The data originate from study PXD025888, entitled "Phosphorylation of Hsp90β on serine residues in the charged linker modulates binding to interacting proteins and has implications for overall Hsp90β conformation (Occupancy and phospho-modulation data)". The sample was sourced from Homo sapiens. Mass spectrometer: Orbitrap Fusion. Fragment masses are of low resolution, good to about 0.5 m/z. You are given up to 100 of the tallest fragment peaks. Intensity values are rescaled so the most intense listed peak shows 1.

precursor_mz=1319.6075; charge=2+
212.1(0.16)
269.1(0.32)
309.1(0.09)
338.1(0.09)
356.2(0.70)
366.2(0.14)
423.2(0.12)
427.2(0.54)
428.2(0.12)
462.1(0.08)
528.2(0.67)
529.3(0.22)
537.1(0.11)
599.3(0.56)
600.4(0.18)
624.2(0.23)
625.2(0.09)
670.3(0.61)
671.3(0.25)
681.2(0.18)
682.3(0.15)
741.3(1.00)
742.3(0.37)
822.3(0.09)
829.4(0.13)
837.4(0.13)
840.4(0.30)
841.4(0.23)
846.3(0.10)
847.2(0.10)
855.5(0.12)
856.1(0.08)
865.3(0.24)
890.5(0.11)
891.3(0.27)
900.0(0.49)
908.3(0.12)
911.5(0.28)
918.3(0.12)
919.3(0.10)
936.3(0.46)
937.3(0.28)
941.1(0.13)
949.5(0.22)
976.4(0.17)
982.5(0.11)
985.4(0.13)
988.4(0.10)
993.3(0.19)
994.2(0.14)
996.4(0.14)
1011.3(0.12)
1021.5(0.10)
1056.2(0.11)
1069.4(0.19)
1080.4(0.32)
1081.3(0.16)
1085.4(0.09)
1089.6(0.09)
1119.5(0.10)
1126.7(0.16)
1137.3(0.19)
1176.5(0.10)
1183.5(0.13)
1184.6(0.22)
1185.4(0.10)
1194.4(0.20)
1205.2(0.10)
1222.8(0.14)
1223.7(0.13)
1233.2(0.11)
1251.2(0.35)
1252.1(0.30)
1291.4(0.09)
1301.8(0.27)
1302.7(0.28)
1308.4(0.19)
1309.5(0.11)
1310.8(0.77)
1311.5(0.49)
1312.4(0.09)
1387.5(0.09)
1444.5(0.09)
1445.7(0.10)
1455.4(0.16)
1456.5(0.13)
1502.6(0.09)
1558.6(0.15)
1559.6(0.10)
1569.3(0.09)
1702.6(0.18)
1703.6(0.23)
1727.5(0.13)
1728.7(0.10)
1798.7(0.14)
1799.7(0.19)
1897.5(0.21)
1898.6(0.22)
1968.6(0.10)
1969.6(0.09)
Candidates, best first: {"HGGGGGGGSGPSAGSGGGGFGGSAAVAAATASGGK[Label:13C(6)15N(2)]": "99%"}
Modifications: a heavy SILAC label on K35 | Monoisotopic mass: 2637.2007 Da | Mass error: -0.1 ppm | Cleavages seen: 30 of 34 | From protein: Polycomb protein SUZ12 (SUZ12, Q15022) | Position in protein: 6-40 | Observed mass: 2637.200 Da
Annotation: 212.1: y2 | 269.1: y3 | 356.2: y4 | 427.2: y5 | 528.2: y6 | 599.3: y7 | 670.3: y8 | 741.3: y9 | 840.4: y10 | 911.5: y11 | 982.5: y12 | 1069.4: y13 | 1126.7: y14 | 1183.5: y15 | 1387.5: y17 | 1222.8: y33++ | 1251.2: y34++ | 309.1: b4 | 366.2: b5 | 423.2: b6 | 537.1: b8 | 624.2: b9 | 681.2: b10 | 865.3: b12 | 936.3: b13 | 993.3: b14 | 1080.4: b15 | 1137.3: b16 | 1194.4: b17 | 1308.4: b19 | 1455.4: b20 | 1727.5: b24 | 1798.7: b25 | 900.0: b25++ | 949.5: b26++ | 462.1: b7-H2O | 918.3: b13-H2O | 1119.5: b16-H2O | 837.4: a12 | 908.3: a13 | 338.1: a5 or y4-H2O | 1176.5: b17-H2O or b32-H2O++ | 1310.8: precursor-H2O++ | 1311.5: precursor-NH3++ | 428.2: y5 iso1 | 529.3: y6 iso1 | 600.4: y7 iso1 | 625.2: b9 iso1 | 671.3: y8 iso1 | 742.3: y9 iso1 | 937.3: b13 iso1 | 994.2: b14 iso1 | 1081.3: b15 iso1 | 1309.5: b19 iso1 | 1456.5: b20 iso1 | 1728.7: b24 iso1 | 1799.7: b25 iso1